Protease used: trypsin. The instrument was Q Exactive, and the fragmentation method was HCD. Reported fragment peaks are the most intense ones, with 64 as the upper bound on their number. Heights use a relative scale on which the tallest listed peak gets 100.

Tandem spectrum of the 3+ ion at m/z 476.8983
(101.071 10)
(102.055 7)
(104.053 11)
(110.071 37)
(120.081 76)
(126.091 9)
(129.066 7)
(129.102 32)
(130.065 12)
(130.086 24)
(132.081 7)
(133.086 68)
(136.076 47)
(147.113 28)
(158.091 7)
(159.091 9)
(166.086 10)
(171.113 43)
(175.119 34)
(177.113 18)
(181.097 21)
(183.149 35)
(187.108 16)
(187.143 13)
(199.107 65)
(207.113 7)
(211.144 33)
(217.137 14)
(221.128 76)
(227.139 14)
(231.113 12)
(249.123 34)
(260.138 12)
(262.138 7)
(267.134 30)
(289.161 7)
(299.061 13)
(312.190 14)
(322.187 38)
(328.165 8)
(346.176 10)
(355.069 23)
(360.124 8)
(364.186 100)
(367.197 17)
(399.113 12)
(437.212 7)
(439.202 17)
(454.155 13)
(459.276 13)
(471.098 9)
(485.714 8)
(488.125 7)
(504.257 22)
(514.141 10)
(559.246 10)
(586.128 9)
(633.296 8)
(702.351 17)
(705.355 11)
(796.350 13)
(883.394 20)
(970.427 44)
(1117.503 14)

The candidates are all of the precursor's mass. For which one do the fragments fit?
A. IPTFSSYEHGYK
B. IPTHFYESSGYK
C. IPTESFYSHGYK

A, peptide IPTFSSYEHGYK. The b and y ion matches total 12 for A, 6 for B and 7 for C.

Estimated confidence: 99%
Ions assigned: immonium E at 102.055; immonium H at 110.071; immonium F at 120.081; y_1-H2O+ at 129.102; y_1-NH3+ at 130.086; immonium Y at 136.076; y_1+ at 147.113; a_2+ at 183.149; b_2+ at 211.144; b_3+ at 312.190; internal PTF-H2O at 328.165; internal PTF at 346.176; y_3+ at 367.197; y_11+++ at 439.202; y_8++ at 485.714; y_4+ at 504.257; y_9++ at 559.246; y_5+ at 633.296; y_6+ at 796.350; y_7+ at 883.394; y_8+ at 970.427; y_9+ at 1117.503